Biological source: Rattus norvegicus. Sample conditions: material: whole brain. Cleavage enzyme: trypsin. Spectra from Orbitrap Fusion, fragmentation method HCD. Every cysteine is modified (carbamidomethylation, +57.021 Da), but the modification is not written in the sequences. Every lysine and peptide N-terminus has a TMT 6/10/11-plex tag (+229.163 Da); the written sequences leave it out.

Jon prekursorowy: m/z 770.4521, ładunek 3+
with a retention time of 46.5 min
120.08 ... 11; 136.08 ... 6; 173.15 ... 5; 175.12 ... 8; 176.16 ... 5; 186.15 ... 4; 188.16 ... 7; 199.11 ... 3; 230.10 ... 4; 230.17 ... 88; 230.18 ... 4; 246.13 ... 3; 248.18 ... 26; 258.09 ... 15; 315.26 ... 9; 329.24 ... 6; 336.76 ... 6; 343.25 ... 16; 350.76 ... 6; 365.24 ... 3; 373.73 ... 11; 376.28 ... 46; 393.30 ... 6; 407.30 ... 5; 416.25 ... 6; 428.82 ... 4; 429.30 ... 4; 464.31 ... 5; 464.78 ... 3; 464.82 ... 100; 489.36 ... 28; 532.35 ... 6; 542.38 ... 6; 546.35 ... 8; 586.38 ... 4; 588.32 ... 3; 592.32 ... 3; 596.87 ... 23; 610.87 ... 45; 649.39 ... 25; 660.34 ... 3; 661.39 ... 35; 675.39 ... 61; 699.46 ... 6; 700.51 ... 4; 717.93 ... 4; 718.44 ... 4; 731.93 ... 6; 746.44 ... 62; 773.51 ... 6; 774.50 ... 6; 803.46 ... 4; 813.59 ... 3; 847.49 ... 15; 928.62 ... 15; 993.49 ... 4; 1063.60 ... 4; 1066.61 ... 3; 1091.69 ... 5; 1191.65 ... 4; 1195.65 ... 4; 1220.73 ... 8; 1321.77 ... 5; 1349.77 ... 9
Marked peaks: y1 = 376.28 | y2 = 489.36 | y3 = 649.39 | y4 = 746.44 | y4^2+ = 373.73 | y5 = 847.49 | b1 = 343.25 | b2 = 700.51 | b2^2+ = 350.76 | b3 = 813.59 | b3^2+ = 407.30 | b4 = 928.62 | b4^2+ = 464.82 | b5 = 1091.69 | b5^2+ = 546.35 | b6 = 1220.73 | b6^2+ = 610.87 | b7 = 1349.77 | b7^2+ = 675.39 | b8^2+ = 731.93 | a1 = 315.26 | a7 = 1321.77 | int TP = 199.11 | int PC-28 = 230.10 | int PC = 258.09 | int KLD = 586.38 | Y immonium = 136.08 | whole tag = 230.17
Peptide candidates:
1. LKLDYEEITPCLK (very high)
Modifications: only the fixed ones | Theoretical neutral mass: 2308.3321 Da | Precursor error: +1.0 ppm | Share of listed intensity explained: 71% | Protein: TBC1 domain family member 1 (Tbc1d1, A0A8I5ZMX5) | Location: 845-857 | Taxon: Rattus norvegicus | Neutral mass: 2308.334 Da | Order not fixed by the main ion series: none